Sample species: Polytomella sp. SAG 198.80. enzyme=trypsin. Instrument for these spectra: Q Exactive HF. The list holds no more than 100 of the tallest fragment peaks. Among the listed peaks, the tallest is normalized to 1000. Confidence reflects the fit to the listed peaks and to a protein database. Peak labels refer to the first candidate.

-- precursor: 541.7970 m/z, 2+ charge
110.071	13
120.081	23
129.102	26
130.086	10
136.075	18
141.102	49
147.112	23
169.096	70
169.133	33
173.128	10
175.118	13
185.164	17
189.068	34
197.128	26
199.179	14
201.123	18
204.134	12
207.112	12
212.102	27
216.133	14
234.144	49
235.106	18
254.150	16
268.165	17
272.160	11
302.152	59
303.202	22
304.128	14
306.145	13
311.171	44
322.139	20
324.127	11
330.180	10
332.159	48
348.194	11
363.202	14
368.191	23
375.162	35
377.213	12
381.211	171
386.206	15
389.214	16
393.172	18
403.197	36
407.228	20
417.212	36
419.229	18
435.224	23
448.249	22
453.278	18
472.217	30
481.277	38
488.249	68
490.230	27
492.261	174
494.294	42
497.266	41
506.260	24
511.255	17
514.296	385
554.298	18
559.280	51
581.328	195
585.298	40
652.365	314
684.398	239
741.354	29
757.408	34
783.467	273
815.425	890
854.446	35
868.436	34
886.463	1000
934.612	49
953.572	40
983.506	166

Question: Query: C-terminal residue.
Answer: K, lysine.

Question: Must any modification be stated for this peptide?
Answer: None.

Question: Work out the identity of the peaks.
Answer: 147.11 y1 +K, 234.14 y2 +S, 381.21 y3 +F, 494.29 y4 +I, 581.33 y5 +S, 652.37 y6 +A, 815.43 y7 +Y, 886.46 y8 +A, 492.26 y9^2 +P, 197.13 b2 +VP, 268.17 b3 +A, 129.10 y1-H2O, 130.09 y1-NH3, 216.13 y2-H2O, 363.20 y3-H2O, 435.22 y8-NH3^2, 169.13 a2, 141.10 int PA-CO, 169.10 int PA, 173.13 int SI-CO, 201.12 int SI, 207.11 int AY-CO, 235.11 int AY, 254.15 int ASI-H2O, 272.16 int ASI, 304.13 int YAS-H2O, 306.15 int AYA, 322.14 int YAS, 332.16 int PAY, 403.20 int PAYA, 419.23 int ASIF, 490.23 int PAYAS, 120.08 immonium F, 136.08 immonium Y

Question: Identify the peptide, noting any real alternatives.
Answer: VPAYASIFSK
How sure: 0.99
Also possible: n/a